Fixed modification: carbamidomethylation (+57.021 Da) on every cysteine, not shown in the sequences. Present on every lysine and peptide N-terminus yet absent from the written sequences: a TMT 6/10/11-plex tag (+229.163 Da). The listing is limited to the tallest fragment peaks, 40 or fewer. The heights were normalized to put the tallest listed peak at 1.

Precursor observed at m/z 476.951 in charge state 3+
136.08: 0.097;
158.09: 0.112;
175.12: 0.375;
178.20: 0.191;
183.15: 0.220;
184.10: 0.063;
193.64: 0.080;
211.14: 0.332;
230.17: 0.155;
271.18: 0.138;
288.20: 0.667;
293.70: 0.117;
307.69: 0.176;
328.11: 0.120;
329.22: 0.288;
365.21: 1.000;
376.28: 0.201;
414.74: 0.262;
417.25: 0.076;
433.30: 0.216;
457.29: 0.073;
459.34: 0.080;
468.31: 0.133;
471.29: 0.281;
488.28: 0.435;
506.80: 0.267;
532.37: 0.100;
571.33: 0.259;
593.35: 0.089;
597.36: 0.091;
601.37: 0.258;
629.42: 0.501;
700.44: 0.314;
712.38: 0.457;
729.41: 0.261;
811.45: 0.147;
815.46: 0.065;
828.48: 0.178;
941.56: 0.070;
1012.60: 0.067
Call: RVEDVIAELR
Assignment confidence: 99%
Mods: only the fixed ones
Chemical formula: C59[13C]4H110N17[15N]O19
Theoretical neutral mass: 1427.8299 Da
Bond coverage: 8 of 9
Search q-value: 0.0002
Protein's organism: Mus musculus
Measured neutral mass: 1427.831 Da
Fragment assignments: y1 = 175.12 | y2 = 288.20 | y3 = 417.25 | y4 = 488.28 | y5 = 601.37 | y6 = 700.44 | y7 = 815.46 | b1^2+ = 193.64 | b3^2+ = 307.69 | b4 = 729.41 | b4^2+ = 365.21 | b5 = 828.48 | b5^2+ = 414.74 | b6 = 941.56 | b6^2+ = 471.29 | b7 = 1012.60 | b7^2+ = 506.80 | b8^2+ = 571.33 | y1-NH3 = 158.09 | y2-NH3 = 271.18 | b2-NH3 = 468.31 | b3-NH3 = 597.36 | b4-NH3 = 712.38 | b5-NH3 = 811.45 | cleaved tag = 230.17

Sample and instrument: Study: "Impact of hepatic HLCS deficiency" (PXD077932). Derived from Mus musculus. The sample: run type: fraction series; material: liver; genotype: Hlcs floxed; time: 24 h fasted; tmt mix: eGFP-injected control and iCre-injected Hlcs liver knockout; fraction: 1. Enzyme: trypsin. Precursors were fragmented using HCD; instrument: Orbitrap Fusion Lumos.